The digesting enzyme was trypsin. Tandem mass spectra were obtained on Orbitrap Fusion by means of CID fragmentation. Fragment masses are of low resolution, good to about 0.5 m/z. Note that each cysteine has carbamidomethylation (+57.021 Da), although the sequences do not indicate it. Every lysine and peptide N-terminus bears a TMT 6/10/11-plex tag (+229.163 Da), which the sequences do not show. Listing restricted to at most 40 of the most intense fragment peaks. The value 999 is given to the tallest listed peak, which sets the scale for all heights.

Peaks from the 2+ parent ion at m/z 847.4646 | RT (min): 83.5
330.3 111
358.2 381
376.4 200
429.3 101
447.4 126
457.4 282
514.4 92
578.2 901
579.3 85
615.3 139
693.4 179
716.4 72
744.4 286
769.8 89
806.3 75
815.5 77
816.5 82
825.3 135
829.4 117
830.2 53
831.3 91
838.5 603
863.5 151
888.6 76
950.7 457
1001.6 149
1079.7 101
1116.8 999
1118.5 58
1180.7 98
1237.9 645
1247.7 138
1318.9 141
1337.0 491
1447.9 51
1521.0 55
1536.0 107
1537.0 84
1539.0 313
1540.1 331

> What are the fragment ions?
* 376.4 = y1 +K
* 447.4 = y2 +A
* 578.2 = y3 +M
* 693.4 = y4 +D
* 806.3 = y5 +L
* 863.5 = y6 +G
* 950.7 = y7 +S
* 1079.7 = y8 +E
* 1180.7 = y9 +T
* 1237.9 = y10 +G
* 1337.0 = y11 +V
* 358.2 = b1 +Q
* 457.4 = b2 +V
* 514.4 = b3 +G
* 615.3 = b4 +T
* 744.4 = b5 +E
* 831.3 = b6 +S
* 888.6 = b7 +G
* 1001.6 = b8 +L
* 1116.8 = b9 +D
* 1247.7 = b10 +M
* 330.3 = a1
* 716.4 = a5
* 429.3 = a2 or y2-H2O
* 1318.9 = b11 or y11-H2O
* 838.5 = prec-H2O^2
* 579.3 = y3 iso1

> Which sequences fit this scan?
- QVGTESGLDMAK	0.99

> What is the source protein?
Narbonolide/10-deoxymethynolide synthase PikA1 (PAPYR_8948, A0ABQ8U9J5), residues 6777 to 6788.

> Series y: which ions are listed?
y1, y2, y3, y4, y5, y6, y7, y8, y9, y10 and y11.

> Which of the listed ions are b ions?
b1, b2, b3, b4, b5, b6, b7, b8, b9 and b10.

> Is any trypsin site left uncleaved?
None.